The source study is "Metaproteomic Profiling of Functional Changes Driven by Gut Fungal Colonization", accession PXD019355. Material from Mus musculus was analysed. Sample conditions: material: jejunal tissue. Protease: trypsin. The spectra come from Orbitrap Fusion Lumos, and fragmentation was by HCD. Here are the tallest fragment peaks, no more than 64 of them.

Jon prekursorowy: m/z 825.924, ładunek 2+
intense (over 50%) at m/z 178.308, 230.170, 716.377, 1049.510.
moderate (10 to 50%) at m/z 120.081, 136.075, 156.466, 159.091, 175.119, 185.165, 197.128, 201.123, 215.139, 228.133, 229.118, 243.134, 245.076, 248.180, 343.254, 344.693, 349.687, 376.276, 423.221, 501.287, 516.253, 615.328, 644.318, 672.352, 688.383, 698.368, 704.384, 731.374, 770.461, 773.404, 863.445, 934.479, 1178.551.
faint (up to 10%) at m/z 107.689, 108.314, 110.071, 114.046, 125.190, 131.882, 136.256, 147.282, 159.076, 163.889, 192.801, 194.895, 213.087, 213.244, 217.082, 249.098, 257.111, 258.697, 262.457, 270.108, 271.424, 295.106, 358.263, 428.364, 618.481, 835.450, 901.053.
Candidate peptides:
1. (tmt)-GVDNTFADELVEL - confident
Chemical formula: C70[13C]4H116N15[15N]O26
Monoisotopic mass: 1649.8351 Da
Bond coverage: 7 of 12
Order taken from the database: G1-D3, L10-L13
Marked peaks: imm. F 120.081, tag ion 230.170, y2-H2O 243.134, a2 358.263, b3 501.287, b4 615.328, a5 688.383, b5-H2O 698.368, b5 716.377, a6 835.450, b6 863.445, b7 934.479, b8 1049.510, b9 1178.551